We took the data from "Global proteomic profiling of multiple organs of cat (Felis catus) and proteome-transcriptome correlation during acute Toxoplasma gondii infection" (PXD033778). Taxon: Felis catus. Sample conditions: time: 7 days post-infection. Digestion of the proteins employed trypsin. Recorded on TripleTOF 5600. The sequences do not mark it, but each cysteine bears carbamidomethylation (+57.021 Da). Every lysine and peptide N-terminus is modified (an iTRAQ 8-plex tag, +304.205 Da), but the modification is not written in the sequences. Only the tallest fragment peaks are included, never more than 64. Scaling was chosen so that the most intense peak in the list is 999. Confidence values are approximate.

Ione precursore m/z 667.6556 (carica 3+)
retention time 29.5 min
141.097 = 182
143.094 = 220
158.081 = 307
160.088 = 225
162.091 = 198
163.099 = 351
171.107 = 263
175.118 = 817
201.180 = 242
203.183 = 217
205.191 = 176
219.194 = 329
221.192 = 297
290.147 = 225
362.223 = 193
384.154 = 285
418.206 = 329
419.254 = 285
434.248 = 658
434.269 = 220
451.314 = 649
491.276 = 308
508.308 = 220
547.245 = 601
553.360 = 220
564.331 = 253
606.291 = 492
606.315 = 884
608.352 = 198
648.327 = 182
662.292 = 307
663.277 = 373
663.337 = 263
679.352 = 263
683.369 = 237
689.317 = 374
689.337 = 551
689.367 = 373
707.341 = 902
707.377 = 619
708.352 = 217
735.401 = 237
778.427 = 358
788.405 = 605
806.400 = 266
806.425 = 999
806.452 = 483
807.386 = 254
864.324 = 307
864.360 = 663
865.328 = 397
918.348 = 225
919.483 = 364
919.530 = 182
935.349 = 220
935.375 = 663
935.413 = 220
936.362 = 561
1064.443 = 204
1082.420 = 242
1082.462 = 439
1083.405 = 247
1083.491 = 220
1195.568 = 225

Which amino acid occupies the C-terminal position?
The residue is arginine (R).

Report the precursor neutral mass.
Computed: 1999.945 Da. Method: (m/z − 1.00728) × 3.

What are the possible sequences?
EGDTVIFASDDEQDR
Assignment confidence: almost certain, 99%
Alternatives: none

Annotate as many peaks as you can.
- y1, 175.118
- y2, 290.147
- y3, 418.206
- y4, 547.245
- y7, 864.324
- y8, 935.375
- y9, 1082.420
- b1, 434.248
- b2, 491.276
- b3, 606.315
- b4, 707.341
- b5, 806.425
- y8-NH3, 918.348
- y9-H2O, 1064.443
- y12-H2O^2+, 689.317
- b4-H2O, 689.337
- b5-H2O, 788.405
- a4, 679.352
- a5, 778.427

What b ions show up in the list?
b1, b2, b3, b4 and b5.

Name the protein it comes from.
Calcium dependent secretion activator (CADPS, A0ABI7XQ34), residues 601 to 615 (shared; other genes: 1).

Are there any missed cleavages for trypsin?
The peptide contains none.

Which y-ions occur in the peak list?
y1, y2, y3, y4, y7, y8 and y9.